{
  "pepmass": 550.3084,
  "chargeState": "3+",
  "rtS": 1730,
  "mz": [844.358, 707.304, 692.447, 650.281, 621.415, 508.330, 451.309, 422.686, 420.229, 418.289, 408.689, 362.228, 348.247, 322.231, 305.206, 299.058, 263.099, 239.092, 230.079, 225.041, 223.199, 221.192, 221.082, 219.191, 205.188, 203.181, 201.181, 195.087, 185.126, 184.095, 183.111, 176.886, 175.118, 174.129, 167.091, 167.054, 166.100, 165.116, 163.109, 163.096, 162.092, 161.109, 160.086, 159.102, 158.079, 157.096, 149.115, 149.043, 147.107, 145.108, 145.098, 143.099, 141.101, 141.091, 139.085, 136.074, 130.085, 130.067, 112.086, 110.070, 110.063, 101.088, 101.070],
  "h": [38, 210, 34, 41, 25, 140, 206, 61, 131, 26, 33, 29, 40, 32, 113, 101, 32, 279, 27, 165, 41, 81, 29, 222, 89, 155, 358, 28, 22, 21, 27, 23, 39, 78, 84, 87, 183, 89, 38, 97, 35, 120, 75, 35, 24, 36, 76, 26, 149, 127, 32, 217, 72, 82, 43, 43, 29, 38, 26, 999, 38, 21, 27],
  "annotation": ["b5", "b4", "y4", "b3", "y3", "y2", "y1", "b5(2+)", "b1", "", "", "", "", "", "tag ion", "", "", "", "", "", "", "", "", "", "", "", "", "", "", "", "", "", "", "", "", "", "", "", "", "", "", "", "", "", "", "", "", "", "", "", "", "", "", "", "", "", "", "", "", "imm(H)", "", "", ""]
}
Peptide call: [iTRAQ8plex]-DN[Deamidated]DGHLALGK[iTRAQ8plex]
Confidence: fair
Measured neutral mass: 1647.903 Da

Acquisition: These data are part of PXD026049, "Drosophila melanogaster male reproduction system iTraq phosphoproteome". Organism: Drosophila melanogaster. Experimental condition: material: male reproductive system (testis, accessory gland, ejaculatory duct, ejaculatory bulb); extract: TiO2 phosphopeptide enrichment; mixed conditions: Wolbachia wMel-infected and uninfected males, 3 replicates each. The protease used was trypsin. The peptide ions were fragmented by HCD; the mass spectrometer was Q Exactive HF.